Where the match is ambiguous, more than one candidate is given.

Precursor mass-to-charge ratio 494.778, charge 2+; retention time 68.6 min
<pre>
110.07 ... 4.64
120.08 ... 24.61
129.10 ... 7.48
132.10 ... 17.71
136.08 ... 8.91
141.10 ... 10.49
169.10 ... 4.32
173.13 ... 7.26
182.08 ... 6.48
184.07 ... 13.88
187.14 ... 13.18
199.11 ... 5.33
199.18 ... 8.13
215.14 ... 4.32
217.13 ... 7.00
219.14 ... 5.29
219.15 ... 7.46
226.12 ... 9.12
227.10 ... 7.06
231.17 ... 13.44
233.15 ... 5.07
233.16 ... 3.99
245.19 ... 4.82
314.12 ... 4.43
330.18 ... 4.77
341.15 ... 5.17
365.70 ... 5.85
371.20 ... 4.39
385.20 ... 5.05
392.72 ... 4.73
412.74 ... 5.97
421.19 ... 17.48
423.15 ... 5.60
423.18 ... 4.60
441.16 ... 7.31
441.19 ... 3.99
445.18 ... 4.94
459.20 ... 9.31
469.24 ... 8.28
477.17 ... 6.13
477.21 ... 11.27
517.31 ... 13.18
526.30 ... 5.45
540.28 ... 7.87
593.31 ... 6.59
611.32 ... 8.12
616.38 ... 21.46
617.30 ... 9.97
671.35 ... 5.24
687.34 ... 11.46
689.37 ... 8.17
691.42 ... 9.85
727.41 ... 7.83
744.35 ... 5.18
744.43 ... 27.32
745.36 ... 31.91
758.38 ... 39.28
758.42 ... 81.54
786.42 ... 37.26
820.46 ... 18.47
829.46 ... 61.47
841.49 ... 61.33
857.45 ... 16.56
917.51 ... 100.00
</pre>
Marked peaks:
| m/z | ion |
|---|---|
| 120.08 | immonium F |
| 132.10 | y1 |
| 141.10 | a2 |
| 169.10 | b2 |
| 231.17 | y2 |
| 341.15 | int(PEN) |
| 469.24 | int(PENK) |
| 540.28 | b5 |
| 593.31 | b6-H2O |
| 611.32 | b6 |
| 687.34 | int(PENKAF) |
| 691.42 | y6 |
| 758.38 | b7 |
| 820.46 | y7 |
| 829.46 | a8 |
| 857.45 | b8 |
| 917.51 | y8 |
Sequence: APENKAFVL
Confidence in the match: 99%
Modified residues: none; Formula: C46H73N11O13; Theoretical neutral mass: 987.5389 Da; Matched intensity: 40%; Cleavages seen: 7 of 8; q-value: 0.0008; Protein: von Willebrand factor (VWF, P04275); Location: 1432-1440; Taxon: Homo sapiens; Precursor neutral mass: 987.541 Da; Order not shown by the fragments: N4-K5

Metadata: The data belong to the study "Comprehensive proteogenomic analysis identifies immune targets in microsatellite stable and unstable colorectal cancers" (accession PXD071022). The specimen is from Homo sapiens. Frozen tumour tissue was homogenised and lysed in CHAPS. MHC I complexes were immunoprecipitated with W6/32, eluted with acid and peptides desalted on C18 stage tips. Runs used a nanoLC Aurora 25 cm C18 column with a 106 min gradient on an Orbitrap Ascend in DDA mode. Sample details: material: primary tumor tissue (rectum); clinical group: rectum adenocarcinoma; extract: HLA class I peptides (W6/32 immunoprecipitation). Protease digestion: not performed. MS instrument: Orbitrap Ascend.